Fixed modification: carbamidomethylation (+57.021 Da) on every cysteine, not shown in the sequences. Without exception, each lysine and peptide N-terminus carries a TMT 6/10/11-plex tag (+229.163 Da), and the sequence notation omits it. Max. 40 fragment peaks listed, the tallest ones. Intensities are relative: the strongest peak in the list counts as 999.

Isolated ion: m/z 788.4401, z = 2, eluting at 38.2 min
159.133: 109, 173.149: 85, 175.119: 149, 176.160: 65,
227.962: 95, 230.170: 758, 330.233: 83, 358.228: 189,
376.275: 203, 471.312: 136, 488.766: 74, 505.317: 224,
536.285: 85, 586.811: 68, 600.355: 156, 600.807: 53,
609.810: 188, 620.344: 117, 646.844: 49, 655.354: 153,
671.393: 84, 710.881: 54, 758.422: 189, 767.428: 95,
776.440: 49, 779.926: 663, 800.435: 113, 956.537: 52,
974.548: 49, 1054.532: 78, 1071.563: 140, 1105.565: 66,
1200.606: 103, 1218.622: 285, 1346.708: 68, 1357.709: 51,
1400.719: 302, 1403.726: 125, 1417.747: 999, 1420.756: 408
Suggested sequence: QLEAERDEK
Certainty: 99%
Modifications: only the fixed ones
Calculated mass: 1574.8670 Da
Precursor mass error: -0.8 ppm
Bond coverage: 8 of 8
Order not fixed by the main ion series: none
Explained peaks:
cleaved tag 230.170
a1 330.233
b1 358.228
y1 376.275
b2 471.312
y6++ 488.766
y2 505.317
b7++ 536.285
b3 600.355
b8++ 600.807
y3 620.344
b4 671.393
y4 776.440
prec-NH3++ 779.926
b5 800.435
b6 956.537
b7-NH3 1054.532
b7 1071.563
y7 1105.565
b8 1200.606

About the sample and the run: The origin of the sample is Drosophila melanogaster. Sample conditions: material: embryos; time: 18-24 h after egg laying; extract: anti-HA immunoprecipitation; mixed conditions: BRWD3-HA IP and Oregon-R control IP, 3 replicates each. Digestion protease: trypsin. These are HCD spectra acquired on Orbitrap Fusion.